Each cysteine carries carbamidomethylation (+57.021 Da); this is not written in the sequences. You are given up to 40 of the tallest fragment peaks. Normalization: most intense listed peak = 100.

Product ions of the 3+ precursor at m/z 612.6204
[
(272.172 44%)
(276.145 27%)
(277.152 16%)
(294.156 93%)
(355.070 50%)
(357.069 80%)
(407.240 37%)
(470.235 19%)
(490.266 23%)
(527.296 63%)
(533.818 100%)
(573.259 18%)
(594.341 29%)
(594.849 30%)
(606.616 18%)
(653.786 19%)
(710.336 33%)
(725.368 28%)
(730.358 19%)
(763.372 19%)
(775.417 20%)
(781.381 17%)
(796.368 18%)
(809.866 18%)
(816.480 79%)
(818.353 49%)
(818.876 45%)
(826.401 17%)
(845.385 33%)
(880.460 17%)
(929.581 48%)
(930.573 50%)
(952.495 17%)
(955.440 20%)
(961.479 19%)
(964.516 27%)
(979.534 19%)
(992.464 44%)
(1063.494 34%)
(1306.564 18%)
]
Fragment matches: y4 at 470.235 | y6 at 730.358 | y7 at 845.385 | y8 at 992.464 | y9 at 1063.494 | y11 at 1306.564 | y11++ at 653.786 | y12++ at 710.336 | y14-NH3++ at 809.866 | b8-H2O at 826.401 | p-H2O+++ at 606.616
Possible peptides:
1. SLTDINEAFDLM(+15.99)HEGK, 90%
Molecular formula: C78H122N20O29S | Precursor mass error: -0.7 ppm | Matched intensity: 20% | Backbone bonds with an ion: 7 of 15 | Protein: S-(hydroxymethyl)glutathione dehydrogenase (MXAN_7094, Q1CWL6) | Taxon: Myxococcus xanthus | Neutral mass: 1834.839 Da

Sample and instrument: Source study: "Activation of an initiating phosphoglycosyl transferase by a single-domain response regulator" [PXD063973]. The origin of the sample is Myxococcus xanthus DK 1622. Conditions of this sample: strain: DK1622 background; material: cells. The peptides come from proteins digested with trypsin. For these measurements the instrument was Orbitrap Exploris 480 and fragmentation was done by HCD.